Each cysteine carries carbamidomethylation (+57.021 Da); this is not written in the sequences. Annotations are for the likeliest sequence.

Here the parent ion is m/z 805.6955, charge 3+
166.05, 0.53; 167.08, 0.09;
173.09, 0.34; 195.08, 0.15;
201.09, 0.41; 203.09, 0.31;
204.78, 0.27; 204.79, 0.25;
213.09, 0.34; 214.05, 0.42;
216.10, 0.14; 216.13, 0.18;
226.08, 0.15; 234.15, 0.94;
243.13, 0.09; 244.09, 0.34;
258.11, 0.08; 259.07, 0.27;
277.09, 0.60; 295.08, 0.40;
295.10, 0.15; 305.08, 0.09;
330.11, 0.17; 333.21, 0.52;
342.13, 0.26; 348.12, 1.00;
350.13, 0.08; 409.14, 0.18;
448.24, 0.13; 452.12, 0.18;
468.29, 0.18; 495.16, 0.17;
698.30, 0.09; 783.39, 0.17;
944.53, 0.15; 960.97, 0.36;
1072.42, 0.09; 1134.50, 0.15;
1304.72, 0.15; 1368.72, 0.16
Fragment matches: 234.15 (y2 +SK); 333.21 (y3 +V); 448.24 (y4 +D); 783.39 (y7 +TSF); 960.97 (y17 2+); 201.09 (b2 +AE); 348.12 (b3 +M[Oxidation]); 495.16 (b4 +M[Oxidation]); 216.13 (y2-H2O); 330.11 (b3-H2O); 173.09 (a2); 213.09 (int(PD)); 243.13 (int(EL)); 259.07 (int(EM[Oxidation]-H2O)); 277.09 (int(EM[Oxidation])); 295.08 (int(M[Oxidation]M[Oxidation])); 342.13 (int(PDE)); 350.13 (int(SFD))
Rank 1: AEM[Oxidation]M[Oxidation]PDELPDRSEVTSFDVSK
P(correct): 90%
Modified residues: oxidation on M3 and oxidation on M4 | Formula: C100H159N25O40S2 | Matched intensity: 60% | Cleavages seen: 7 of 20 | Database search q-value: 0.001

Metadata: The proteins underwent trypsin digestion. The mass spectrometer was Q Exactive.